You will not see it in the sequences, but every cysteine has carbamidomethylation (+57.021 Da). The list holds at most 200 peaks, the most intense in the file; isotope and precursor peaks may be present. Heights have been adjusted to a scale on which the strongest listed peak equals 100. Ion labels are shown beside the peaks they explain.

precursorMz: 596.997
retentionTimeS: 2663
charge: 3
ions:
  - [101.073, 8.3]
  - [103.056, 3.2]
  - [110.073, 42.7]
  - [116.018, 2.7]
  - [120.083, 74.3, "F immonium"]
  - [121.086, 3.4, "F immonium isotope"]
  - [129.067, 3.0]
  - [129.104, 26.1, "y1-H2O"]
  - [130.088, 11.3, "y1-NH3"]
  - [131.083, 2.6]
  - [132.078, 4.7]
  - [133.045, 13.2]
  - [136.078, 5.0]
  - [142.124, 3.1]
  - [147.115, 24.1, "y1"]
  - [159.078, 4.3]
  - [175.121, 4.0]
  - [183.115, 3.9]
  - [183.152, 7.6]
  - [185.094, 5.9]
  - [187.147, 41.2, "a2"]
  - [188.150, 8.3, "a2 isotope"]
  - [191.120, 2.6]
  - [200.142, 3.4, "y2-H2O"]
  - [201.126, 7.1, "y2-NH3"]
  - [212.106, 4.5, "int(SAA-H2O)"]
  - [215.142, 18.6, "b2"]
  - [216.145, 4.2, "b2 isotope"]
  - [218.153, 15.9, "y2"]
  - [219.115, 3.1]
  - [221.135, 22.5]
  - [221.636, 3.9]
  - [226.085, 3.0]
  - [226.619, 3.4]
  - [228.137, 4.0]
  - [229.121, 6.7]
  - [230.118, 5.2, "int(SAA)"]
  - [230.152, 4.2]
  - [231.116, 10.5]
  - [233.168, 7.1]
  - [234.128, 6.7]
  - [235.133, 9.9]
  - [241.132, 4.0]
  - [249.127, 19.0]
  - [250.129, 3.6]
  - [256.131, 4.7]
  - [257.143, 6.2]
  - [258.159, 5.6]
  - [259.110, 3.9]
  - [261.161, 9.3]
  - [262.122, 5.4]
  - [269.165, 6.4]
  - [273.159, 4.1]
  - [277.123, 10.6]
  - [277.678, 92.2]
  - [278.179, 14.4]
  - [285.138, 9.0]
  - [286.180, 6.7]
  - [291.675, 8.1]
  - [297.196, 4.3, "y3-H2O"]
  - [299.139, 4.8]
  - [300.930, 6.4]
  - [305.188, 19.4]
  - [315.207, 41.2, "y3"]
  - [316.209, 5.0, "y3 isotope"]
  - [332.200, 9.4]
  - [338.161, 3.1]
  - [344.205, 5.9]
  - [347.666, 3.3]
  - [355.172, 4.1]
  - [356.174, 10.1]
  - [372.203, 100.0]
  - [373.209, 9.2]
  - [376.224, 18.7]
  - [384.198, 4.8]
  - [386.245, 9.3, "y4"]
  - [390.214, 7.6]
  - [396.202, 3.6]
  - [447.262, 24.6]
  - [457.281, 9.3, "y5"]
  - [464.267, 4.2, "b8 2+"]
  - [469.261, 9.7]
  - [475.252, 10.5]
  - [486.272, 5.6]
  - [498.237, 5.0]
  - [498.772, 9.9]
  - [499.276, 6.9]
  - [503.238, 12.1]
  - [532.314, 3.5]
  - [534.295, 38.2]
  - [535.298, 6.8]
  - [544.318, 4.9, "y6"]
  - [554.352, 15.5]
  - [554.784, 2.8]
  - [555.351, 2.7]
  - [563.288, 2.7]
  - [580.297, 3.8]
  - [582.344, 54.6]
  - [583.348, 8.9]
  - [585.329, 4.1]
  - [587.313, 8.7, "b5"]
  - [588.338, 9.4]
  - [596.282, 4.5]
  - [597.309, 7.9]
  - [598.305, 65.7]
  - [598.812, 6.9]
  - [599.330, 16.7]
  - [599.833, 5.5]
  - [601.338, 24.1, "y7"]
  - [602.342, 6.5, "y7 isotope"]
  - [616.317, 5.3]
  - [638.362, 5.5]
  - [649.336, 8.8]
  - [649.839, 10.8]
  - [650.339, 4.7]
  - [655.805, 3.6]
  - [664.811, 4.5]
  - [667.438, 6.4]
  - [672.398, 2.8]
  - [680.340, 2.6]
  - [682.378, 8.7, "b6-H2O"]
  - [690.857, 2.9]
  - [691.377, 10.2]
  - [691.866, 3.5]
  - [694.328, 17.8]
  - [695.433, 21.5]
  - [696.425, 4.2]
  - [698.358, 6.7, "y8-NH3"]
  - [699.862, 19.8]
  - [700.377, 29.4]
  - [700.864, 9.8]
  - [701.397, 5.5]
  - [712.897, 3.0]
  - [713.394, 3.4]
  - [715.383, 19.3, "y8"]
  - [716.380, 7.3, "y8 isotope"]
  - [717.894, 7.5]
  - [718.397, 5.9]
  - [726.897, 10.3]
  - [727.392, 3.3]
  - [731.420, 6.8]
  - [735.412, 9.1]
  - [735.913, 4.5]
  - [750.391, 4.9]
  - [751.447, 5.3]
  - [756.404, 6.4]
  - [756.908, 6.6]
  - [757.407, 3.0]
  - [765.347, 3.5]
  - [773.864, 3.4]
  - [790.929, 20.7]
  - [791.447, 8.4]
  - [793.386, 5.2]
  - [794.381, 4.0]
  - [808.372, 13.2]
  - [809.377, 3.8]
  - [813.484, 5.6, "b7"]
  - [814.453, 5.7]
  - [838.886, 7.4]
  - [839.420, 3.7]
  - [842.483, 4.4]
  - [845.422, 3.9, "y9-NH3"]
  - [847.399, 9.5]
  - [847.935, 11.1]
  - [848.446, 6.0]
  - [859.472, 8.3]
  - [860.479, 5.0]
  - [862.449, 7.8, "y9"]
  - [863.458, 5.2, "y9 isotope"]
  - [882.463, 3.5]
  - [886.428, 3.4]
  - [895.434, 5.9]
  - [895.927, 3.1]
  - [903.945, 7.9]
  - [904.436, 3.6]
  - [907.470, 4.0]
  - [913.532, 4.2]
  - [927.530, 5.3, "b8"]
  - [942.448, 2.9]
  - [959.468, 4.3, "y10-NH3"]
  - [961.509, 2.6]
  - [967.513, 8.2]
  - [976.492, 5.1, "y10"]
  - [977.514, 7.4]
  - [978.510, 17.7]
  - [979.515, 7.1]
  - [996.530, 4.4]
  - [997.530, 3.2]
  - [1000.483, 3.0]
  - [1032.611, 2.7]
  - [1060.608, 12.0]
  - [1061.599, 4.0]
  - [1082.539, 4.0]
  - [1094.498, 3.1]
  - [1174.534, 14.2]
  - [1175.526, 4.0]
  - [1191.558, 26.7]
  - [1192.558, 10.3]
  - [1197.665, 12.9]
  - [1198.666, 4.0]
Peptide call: ITKEDILNFNGSAAPAK
Assignment confidence: 0.99
Modified residues: none
Molecular formula: C79H129N21O26
Matched intensity: 22%
Neutral mass: 1787.969 Da
Probably mixed in: TRNPIIFAFHPSAQNCSAASAK (4+, m/z 597.81): b2 258.159, y3 305.188, b3 372.203, y4 376.224, y5 447.262, b4 469.261, y6 534.295, b5 582.344, y7 694.328, b6 695.433, y8 808.372, b8 913.532, b9 1060.608, y11 1094.498, y12 1191.558, b10 1197.665

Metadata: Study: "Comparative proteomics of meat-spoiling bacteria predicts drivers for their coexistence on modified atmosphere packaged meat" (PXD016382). Sample conditions: material: bacterial cells; medium: meat simulation medium; time: exponential growth phase. Cleaved with trypsin. Instrument used: Q Exactive HF-X. Fragmentation used: HCD.